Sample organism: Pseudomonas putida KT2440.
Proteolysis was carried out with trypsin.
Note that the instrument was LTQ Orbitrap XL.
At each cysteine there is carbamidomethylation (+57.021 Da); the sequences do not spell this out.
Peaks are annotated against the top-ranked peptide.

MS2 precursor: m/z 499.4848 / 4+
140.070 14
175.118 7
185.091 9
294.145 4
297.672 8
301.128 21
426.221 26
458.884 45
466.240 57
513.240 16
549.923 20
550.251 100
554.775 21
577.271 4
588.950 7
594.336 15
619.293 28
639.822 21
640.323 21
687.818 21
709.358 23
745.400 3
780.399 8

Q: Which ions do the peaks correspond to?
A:
- y1, 175.118
- y5++, 297.672
- int YH, 301.128
- y8++, 426.221
- y13+++, 458.884
- y4, 466.240
- y14+++, 513.240
- y11++, 554.775
- y16+++, 588.950
- y5, 594.336
- y12++, 619.293
- y13++, 687.818
- y6, 709.358
- y7, 780.399

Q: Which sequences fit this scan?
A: ETVQYHEGAEAADKGAYR
Match confidence: firm

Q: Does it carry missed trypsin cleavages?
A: Count: 1. Location: after K14.

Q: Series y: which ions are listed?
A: y1, y4, y5, y6, y7, y8, y11, y12, y13, y14 and y16.

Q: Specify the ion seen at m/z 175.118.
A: The signal at m/z 175.118 is annotated y1: the last residue (R), charge 1+.